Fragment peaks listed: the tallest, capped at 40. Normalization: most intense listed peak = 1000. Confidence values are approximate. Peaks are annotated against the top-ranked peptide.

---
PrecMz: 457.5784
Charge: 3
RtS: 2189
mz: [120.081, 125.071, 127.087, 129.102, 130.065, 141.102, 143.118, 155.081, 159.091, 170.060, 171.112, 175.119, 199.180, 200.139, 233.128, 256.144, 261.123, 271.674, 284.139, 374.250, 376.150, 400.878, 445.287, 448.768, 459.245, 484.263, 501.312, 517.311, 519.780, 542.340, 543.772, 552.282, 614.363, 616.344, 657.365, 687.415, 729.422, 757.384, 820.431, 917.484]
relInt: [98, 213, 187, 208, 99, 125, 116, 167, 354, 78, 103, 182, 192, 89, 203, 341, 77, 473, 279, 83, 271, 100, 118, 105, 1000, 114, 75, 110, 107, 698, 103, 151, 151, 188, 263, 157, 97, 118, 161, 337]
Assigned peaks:
175.119,y1 +R
374.250,y3 +KA
445.287,y4 +A
542.340,y5 +P
271.674,y5(2+)
657.365,y6 +D
820.431,y7 +Y
917.484,y8 +P
459.245,y8(2+)
552.282,y9(2+) +W
400.878,y10(3+) +P
171.112,b2 +LG
543.772,y9-NH3(2+)
143.118,a2
127.087,int. GP-CO
155.081,int. GP
200.139,int. AK
233.128,int. PY-CO
256.144,int. PW-CO
261.123,int. PY
284.139,int. PW
376.150,int. PYD
159.091,imm(W)
Putative peptide: LGPWPYDPAKAR
Probability: 0.99
Next best: none close
Chemical formula: C65H95N17O16
Monoisotopic mass: 1369.7143 Da
Cleavages seen: 9 of 11
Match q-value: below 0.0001
Observed mass: 1369.713 Da
Residues the ladder does not order: L1-G2, K10-A11

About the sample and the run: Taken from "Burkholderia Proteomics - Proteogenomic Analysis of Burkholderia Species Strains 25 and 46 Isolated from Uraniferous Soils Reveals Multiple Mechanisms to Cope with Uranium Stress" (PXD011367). The sample material stems from Burkholderia sp. H5.7(2011). Experimental condition: strain: SRS-46; genome: SAMN08567954; material: cells; treatment: uranyl nitrate; dose: 1000 µM uranium; time: 1 day; medium: 4 M medium with 0.04% yeast extract. Digestion was done with trypsin. Mass spectrometer used: Q Exactive.